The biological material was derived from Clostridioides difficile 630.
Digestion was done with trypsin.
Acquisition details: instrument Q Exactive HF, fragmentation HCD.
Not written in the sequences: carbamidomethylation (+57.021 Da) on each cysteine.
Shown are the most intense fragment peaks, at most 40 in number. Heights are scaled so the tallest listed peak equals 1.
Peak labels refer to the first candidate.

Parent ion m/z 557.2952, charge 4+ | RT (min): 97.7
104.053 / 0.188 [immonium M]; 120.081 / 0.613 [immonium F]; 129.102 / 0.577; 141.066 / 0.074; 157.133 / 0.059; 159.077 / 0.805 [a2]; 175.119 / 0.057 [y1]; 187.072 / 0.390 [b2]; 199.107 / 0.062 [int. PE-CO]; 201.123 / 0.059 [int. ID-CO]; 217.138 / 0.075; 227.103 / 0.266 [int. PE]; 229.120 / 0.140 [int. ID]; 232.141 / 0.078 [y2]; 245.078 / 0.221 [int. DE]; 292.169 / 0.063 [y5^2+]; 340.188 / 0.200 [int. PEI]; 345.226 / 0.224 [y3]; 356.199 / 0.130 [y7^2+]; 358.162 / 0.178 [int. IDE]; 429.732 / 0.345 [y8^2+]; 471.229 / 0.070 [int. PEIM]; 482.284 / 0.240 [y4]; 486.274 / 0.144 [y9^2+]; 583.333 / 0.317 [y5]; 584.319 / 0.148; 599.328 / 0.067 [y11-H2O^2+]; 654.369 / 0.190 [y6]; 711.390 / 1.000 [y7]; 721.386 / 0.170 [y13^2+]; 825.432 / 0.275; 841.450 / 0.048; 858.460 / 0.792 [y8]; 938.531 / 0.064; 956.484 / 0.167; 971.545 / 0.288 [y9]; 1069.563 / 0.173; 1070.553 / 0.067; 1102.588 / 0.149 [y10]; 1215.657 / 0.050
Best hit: DAIDEIKPEIMLFGATHIGR
Confidence: 99%
Close rivals: none found
Modifications: none
Elemental formula: C99H160N26O30S
Theoretical neutral mass: 2225.1514 Da
Error: +0.1 ppm
Intensity explained: 81%
From protein: Alpha-subunit of electron transfer flavoprotein (etfA1, Q188I8)